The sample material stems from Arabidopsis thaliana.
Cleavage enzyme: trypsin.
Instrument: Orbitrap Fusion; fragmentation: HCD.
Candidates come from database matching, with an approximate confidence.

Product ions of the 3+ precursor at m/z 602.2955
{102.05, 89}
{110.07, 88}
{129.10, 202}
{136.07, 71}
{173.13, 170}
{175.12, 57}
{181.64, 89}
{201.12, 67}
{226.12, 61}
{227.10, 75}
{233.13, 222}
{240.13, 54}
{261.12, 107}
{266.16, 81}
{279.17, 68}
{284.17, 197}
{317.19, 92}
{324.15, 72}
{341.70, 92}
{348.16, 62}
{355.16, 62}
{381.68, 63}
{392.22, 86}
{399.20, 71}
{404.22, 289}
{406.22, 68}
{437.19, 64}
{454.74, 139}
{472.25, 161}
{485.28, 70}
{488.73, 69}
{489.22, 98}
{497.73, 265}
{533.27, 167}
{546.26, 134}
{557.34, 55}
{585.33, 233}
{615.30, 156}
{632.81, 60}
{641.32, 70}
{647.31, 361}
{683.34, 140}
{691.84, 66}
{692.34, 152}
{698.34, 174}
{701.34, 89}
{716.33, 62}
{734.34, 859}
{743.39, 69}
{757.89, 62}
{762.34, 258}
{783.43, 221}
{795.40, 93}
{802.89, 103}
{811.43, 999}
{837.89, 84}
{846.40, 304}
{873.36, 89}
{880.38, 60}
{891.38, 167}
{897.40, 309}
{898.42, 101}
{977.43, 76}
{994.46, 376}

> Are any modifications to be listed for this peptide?
No, none to report.

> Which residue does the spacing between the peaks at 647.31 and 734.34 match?
Gap of 87.03 observed, consistent with residue mass 87.03 for serine (S).

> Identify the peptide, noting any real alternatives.
#1 LSDRLPEPYSNESAAR (confidence 99%)

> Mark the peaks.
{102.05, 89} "E immonium"
{110.07, 88} "unknown"
{129.10, 202} "unknown"
{136.07, 71} "Y immonium"
{173.13, 170} "a2"
{175.12, 57} "y1"
{181.64, 89} "unknown"
{201.12, 67} "b2"
{226.12, 61} "unknown"
{227.10, 75} "internal-PE"
{233.13, 222} "internal-PY-CO"
{240.13, 54} "unknown"
{261.12, 107} "internal-PY"
{266.16, 81} "unknown"
{279.17, 68} "unknown"
{284.17, 197} "unknown"
{317.19, 92} "y3"
{324.15, 72} "internal-PEP"
{341.70, 92} "b6^2"
{348.16, 62} "internal-PYS"
{355.16, 62} "unknown"
{381.68, 63} "unknown"
{392.22, 86} "unknown"
{399.20, 71} "unknown"
{404.22, 289} "y4"
{406.22, 68} "b7^2"
{437.19, 64} "unknown"
{454.74, 139} "b8^2"
{472.25, 161} "b4"
{485.28, 70} "unknown"
{488.73, 69} "y9-H2O^2"
{489.22, 98} "y9-NH3^2"
{497.73, 265} "y9^2"
{533.27, 167} "y5"
{546.26, 134} "unknown"
{557.34, 55} "a5"
{585.33, 233} "b5"
{615.30, 156} "unknown"
{632.81, 60} "unknown"
{641.32, 70} "unknown"
{647.31, 361} "y6"
{683.34, 140} "unknown"
{691.84, 66} "unknown"
{692.34, 152} "unknown"
{698.34, 174} "unknown"
{701.34, 89} "unknown"
{716.33, 62} "y7-H2O"
{734.34, 859} "y7"
{743.39, 69} "unknown"
{757.89, 62} "unknown"
{762.34, 258} "unknown"
{783.43, 221} "a7"
{795.40, 93} "unknown"
{802.89, 103} "y14^2"
{811.43, 999} "b7"
{837.89, 84} "y15-NH3^2"
{846.40, 304} "y15^2"
{873.36, 89} "unknown"
{880.38, 60} "y8-NH3"
{891.38, 167} "unknown"
{897.40, 309} "y8"
{898.42, 101} "unknown"
{977.43, 76} "y9-NH3"
{994.46, 376} "y9"
Looks chimeric with: KEEEVKPQETTTLESEFDHK, charge 4, m/z 601.79; its peaks: y2 284.17, y3 399.20, y4 546.26, b5 615.30, b6 743.39, y6 762.34, y7 891.38